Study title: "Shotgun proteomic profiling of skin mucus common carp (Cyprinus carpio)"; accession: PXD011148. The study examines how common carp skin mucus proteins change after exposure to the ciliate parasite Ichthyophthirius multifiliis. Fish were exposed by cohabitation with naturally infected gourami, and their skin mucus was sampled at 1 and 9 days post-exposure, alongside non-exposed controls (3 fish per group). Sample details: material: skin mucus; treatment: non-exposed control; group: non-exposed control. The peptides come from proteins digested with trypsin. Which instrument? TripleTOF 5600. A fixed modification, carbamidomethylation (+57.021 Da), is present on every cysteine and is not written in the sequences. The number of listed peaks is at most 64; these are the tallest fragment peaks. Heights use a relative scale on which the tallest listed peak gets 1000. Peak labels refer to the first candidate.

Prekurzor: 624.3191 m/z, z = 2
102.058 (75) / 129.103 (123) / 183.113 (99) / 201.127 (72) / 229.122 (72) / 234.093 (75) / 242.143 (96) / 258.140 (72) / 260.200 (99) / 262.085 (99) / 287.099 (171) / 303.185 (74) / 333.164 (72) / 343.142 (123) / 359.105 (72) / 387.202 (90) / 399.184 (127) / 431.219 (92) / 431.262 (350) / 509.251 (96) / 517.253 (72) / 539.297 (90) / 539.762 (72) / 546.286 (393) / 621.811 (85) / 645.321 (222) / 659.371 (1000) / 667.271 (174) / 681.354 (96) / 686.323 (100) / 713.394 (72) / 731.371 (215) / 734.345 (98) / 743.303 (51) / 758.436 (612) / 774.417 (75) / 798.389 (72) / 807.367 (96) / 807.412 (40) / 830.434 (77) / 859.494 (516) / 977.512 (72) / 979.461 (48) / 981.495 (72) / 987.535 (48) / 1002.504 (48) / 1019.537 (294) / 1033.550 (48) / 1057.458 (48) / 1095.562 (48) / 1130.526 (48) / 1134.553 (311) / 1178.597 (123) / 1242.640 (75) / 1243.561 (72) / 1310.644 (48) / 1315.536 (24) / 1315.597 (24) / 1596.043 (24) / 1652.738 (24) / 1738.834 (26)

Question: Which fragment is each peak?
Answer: 260.200: y2 +LK; 431.262: y4 +GN; 546.286: y5 +D; 659.371: y6 +I; 758.436: y7 +V; 859.494: y8 +T; 1019.537: y9 +C; 1134.553: y10 +D; 229.122: b2 +LD; 129.103: y1-H2O; 1002.504: y9-NH3; 201.127: a2; 287.099: DGN internal

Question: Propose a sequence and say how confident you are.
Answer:
  LDCTVIDGNLK (confidence 0.99)